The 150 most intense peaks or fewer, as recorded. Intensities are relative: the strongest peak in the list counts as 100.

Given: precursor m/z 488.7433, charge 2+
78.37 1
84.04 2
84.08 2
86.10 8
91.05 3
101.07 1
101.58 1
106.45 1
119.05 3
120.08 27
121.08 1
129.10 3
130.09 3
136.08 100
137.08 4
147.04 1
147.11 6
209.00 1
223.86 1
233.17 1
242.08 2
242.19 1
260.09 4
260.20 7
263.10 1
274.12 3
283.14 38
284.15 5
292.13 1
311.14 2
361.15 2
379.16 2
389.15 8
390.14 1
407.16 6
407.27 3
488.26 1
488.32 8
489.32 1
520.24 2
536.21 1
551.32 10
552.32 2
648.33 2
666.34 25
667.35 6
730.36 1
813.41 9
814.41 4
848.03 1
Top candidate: YFDGSFIK (firm)
Mass error: +1.9 ppm
Share of listed intensity explained: 85%
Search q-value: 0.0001
Observed mass: 975.472 Da
Order not shown by the fragments: G4-S5
What each peak is:
m/z 136.08: Imm-Y
m/z 283.14: a2
m/z 120.08: Imm-F
m/z 666.34: y6
m/z 551.32: y5
m/z 813.41: y7
m/z 86.10: Imm-L/I
m/z 260.20: y2
m/z 667.35: y6 13C
m/z 147.11: y1
m/z 407.16: FDGS internal
m/z 284.15: a2 13C
m/z 260.09: DGS internal
m/z 137.08: Imm-Y 13C
m/z 814.41: y7 13C
m/z 129.10: y1-H2O
m/z 130.09: y1-NH3
m/z 407.27: y3
m/z 552.32: y5 13C
m/z 242.08: DGS-H2O internal
m/z 84.08: Imm-K-NH3
m/z 311.14: b2
m/z 648.33: y6-H2O
m/z 242.19: y2-H2O
m/z 121.08: Imm-F 13C
m/z 263.10: FD internal

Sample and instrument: The sample was prepared from Maribacter sp. MAR_2009_72. Conditions of this sample: strain: MAR_2009_72 (DSM 29384); material: cells; medium: HaHa_100V with 0.3 g/L casamino acids; treatment: galactose; dose: 2 g/L; time: harvest at OD600 0.25. Proteins were digested with trypsin. Precursors were fragmented using HCD; instrument: Q Exactive HF.